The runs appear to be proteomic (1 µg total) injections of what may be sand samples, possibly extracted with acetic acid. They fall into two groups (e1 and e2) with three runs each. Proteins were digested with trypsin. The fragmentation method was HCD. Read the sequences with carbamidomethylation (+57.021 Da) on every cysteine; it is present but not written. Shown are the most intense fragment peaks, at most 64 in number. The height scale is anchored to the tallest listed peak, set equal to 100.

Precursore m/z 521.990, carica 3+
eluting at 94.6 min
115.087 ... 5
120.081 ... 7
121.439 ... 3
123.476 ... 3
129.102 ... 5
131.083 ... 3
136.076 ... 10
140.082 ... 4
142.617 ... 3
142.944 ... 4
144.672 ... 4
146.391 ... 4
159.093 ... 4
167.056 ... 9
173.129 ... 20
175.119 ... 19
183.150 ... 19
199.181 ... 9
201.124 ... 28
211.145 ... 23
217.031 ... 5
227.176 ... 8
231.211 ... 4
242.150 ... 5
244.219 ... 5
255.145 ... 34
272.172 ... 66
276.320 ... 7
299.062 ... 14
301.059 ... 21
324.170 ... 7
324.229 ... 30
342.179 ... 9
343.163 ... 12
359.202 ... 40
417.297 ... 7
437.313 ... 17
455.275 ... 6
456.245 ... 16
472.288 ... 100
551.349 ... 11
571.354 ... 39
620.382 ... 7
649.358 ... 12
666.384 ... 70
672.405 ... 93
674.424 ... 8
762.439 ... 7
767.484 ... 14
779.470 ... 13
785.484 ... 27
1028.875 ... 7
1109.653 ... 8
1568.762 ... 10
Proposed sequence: PLLLNDLLTVLSPR
Confidence in the match: 99%
Competing matches: none found
PTMs: none
Molecular formula: C72H126N18O20
Theoretical neutral mass: 1562.9396 Da
Cleavages seen: 12 of 13
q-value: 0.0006
Observed mass: 1562.948 Da
Residues the ladder does not order: P1-L2
Annotated peaks: 175.119 -> y1, 272.172 -> y2, 359.202 -> y3, 472.288 -> y4, 571.354 -> y5, 672.405 -> y6, 785.484 -> y7, 211.145 -> b2, 324.229 -> b3, 437.313 -> b4, 551.349 -> b5, 666.384 -> b6, 779.470 -> b7, 255.145 -> y2-NH3, 342.179 -> y3-NH3, 767.484 -> y7-H2O, 649.358 -> b6-NH3, 762.439 -> b7-NH3, 183.150 -> a2, 173.129 -> internal TV-CO, 199.181 -> internal LL-CO, 201.124 -> internal TV, 227.176 -> internal LL, 343.163 -> internal LND, 456.245 -> internal LLND